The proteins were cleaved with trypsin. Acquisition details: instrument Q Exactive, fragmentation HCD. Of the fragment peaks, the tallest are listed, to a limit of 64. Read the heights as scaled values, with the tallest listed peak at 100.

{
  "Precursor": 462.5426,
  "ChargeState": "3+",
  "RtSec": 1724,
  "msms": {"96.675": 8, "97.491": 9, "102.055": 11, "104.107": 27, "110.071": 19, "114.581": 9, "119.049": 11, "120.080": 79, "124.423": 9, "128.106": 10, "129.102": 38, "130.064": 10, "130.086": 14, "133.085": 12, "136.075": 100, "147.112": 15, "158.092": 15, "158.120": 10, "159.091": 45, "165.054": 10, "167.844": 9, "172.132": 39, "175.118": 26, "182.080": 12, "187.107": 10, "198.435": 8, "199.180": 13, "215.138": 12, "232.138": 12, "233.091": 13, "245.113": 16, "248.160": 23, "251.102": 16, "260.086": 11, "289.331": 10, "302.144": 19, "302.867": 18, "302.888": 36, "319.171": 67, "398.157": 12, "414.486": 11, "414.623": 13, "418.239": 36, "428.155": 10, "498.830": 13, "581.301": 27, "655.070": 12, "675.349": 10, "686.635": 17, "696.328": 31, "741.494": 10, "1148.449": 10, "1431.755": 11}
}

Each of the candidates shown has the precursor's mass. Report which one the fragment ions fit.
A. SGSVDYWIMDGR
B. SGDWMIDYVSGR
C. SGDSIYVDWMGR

Final answer: B, SGDWMIDYVSGR.

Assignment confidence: confident
Identified fragments: 175.118 = y1 | 232.138 = y2 | 319.171 = y3 | 418.239 = y4 | 581.301 = y5 | 696.328 = y6 | 260.086 = b3 | 158.092 = y1-NH3 | 302.144 = y3-NH3 | 428.155 = b4-H2O | 136.075 = Y immonium | 159.091 = W immonium